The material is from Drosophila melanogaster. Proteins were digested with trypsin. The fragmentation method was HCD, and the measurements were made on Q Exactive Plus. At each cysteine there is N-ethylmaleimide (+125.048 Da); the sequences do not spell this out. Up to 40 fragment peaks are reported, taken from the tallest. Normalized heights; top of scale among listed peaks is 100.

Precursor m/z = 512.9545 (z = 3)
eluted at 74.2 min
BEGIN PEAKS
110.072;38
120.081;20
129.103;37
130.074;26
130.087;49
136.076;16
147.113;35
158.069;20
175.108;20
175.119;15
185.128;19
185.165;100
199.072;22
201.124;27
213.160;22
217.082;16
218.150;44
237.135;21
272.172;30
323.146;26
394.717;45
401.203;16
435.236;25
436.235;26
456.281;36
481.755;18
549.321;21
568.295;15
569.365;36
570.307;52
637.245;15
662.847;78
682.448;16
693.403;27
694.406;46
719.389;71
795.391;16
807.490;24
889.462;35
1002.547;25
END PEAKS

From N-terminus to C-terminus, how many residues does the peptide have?
It contains 14 residues.

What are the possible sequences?
VLGQHIDSLQLDAK 0.99

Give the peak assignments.
y1 (147.113), y2 (218.150), y8 (889.462), y9 (1002.547), y10 2+ (570.307), y12 2+ (662.847), y13 2+ (719.389), b2 (213.160), y1-H2O (129.103), y1-NH3 (130.087), y2-NH3 (201.124), y8-H2O 2+ (436.235), a2 (185.165), int GQH (323.146), Imm-H (110.072)

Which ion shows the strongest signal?
That peak, m/z 185.165, is a2: the first 2 residues (VL), charge 1+, minus CO.